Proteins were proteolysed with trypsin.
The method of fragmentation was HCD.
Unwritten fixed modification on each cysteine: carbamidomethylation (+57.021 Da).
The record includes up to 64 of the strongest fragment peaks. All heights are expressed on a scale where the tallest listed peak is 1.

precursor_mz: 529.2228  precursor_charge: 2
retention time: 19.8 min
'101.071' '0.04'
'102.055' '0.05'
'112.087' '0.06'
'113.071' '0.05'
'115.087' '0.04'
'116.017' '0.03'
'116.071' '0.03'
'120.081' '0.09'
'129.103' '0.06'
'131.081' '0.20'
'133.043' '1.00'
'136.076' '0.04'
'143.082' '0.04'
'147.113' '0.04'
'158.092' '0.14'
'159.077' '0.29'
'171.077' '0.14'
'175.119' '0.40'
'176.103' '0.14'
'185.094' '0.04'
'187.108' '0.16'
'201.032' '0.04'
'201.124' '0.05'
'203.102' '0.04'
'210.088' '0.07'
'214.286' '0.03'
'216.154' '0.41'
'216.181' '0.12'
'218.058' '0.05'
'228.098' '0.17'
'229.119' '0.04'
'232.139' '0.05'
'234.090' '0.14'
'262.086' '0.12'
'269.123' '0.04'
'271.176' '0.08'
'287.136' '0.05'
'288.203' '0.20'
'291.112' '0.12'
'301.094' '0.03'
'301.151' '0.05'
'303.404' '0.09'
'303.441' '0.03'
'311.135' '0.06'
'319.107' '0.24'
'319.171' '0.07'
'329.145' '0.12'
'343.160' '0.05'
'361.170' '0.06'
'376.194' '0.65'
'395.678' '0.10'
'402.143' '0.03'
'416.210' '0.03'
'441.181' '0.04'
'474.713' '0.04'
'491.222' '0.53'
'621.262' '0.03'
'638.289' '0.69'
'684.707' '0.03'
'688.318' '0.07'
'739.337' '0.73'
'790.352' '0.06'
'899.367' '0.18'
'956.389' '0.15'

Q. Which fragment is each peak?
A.
- 112.087: R-17 immonium
- 120.081: F immonium
- 131.081: a2
- 158.092: y1-17
- 159.077: b2
- 175.119: y1
- 232.139: y2
- 319.107: internal NM(+15.99)G
- 441.181: y8-18(2+)
- 491.222: y5
- 899.367: y8
- 956.389: y9

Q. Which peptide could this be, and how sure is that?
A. TGFNM(+15.99)GSDGR
Certainty: very strong

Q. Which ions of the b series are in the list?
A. b2.

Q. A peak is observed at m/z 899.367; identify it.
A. mz=899.367; ion=y8; description=the last 8 residues (FNMGSDGR), charge 1+

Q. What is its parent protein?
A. Low-density lipoprotein receptor-related protein 1B (Lrp1b, Q9JI18, Mus musculus), residues 505 to 514.

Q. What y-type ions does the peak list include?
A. y1, y2, y5, y8 and y9.